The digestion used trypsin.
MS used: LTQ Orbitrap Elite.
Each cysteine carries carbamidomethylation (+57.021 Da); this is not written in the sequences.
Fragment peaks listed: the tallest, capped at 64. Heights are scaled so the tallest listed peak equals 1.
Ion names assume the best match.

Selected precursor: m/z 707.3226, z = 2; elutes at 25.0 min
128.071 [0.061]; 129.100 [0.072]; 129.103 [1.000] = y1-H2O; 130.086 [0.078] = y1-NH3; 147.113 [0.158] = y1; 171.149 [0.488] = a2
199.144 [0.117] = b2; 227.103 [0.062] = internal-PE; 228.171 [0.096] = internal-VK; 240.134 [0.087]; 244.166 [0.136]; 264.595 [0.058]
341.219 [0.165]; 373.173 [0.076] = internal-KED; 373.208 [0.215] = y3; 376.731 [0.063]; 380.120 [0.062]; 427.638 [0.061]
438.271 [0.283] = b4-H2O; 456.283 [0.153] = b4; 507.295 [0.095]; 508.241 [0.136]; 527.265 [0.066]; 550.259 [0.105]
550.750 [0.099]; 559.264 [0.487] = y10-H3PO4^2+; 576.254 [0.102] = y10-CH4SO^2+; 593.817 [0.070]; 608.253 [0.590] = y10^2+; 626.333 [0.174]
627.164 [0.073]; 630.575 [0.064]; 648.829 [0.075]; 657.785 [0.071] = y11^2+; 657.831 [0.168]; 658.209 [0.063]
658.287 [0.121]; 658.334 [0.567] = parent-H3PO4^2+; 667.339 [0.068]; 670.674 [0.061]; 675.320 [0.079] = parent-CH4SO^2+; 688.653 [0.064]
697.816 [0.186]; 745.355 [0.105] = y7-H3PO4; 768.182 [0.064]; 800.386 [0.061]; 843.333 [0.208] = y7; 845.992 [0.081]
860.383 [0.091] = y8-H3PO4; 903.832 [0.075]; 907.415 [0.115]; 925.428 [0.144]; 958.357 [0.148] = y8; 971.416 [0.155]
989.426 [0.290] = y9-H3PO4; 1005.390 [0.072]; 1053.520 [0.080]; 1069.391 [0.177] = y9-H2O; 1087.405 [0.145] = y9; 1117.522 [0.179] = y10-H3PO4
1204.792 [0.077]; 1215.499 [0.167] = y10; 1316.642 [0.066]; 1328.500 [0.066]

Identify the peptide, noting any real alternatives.
VVKEDGVM[Oxidation]S[Phospho]PEK
Match probability: 99%

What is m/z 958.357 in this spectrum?
m/z 958.357, ion y8, the last 8 residues (DGVMSPEK), charge 1+.